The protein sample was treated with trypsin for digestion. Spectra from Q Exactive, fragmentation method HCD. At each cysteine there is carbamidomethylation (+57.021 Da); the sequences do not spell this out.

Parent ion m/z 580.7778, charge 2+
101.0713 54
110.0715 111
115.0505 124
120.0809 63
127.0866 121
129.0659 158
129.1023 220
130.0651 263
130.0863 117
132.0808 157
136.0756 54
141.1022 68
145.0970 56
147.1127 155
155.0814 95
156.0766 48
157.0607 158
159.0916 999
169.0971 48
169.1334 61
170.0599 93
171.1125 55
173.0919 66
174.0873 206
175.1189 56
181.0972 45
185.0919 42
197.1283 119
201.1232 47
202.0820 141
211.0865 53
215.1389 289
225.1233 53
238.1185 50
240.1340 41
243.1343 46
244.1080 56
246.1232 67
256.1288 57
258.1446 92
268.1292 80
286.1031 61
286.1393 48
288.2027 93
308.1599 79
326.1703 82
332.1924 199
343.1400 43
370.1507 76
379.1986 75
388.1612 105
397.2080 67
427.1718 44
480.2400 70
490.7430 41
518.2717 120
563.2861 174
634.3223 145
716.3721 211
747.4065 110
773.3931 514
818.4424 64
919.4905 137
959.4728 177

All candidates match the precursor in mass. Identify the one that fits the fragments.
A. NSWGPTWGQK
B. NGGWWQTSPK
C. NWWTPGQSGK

Choice A (NSWGPTWGQK). Counting the matched b and y ions gives 9 for A, 1 for B and 1 for C.

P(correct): 99%
Annotated peaks:
- immonium Q, 101.0713
- GP-CO internal, 127.0866
- y1-H2O, 129.1023
- y1-NH3, 130.0863
- y1, 147.1127
- GP internal, 155.0814
- immonium W, 159.0916
- a2, 174.0873
- b2, 202.0820
- GPT-H2O internal, 238.1185
- WG internal, 244.1080
- GPT internal, 256.1288
- y2-NH3, 258.1446
- y3, 332.1924
- b3-H2O, 370.1507
- b3, 388.1612
- b4-H2O, 427.1718
- y8²⁺, 480.2400
- y4, 518.2717
- y6, 716.3721
- y7, 773.3931
- y8, 959.4728
Likely interfering peptide: EITALAPSTMK/2 at m/z 581.31, with b2 243.1343, y3 379.1986, y5 563.2861, y6 634.3223, y7 747.4065, y8 818.4424, y9 919.4905